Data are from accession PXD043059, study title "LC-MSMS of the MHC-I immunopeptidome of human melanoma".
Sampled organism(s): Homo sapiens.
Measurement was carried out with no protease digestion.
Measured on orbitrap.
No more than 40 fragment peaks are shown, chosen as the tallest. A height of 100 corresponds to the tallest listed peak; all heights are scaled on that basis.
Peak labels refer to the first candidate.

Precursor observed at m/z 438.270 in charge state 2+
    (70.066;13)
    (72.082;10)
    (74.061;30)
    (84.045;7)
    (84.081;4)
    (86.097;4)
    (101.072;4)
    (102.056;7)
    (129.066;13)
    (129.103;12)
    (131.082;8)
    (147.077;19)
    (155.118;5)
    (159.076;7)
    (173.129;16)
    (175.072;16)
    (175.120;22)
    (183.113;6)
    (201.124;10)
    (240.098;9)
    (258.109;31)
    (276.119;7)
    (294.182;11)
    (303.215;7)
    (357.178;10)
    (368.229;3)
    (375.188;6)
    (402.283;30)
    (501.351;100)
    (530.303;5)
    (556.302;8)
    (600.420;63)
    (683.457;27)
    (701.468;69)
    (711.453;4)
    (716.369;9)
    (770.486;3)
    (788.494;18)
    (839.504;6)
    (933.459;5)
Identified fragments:
  72.082 imm V
  74.061 imm T
  84.081 imm K-NH3
  147.077 a2
  173.129 internal-TV-CO
  175.072 b2
  175.120 y1
  183.113 internal-TV-H2O
  201.124 internal-TV
  258.109 b3-H2O
  276.119 b3
  303.215 y2
  357.178 b4-H2O
  375.188 b4
  402.283 y3
  501.351 y4
  600.420 y5
  683.457 y6-H2O
  701.468 y6
  770.486 y7-H2O
  788.494 y7
Rank 1: SSTVVVKR
Confidence: secure, 99%
PTMs: none
Calculated mass: 874.5236 Da
Intensity explained: 78%
Protein match: Zinc finger and BTB domain-containing protein 38 (ZBTB38, Q8NAP3)
Observed mass: 874.525 Da
Order not shown by the fragments: none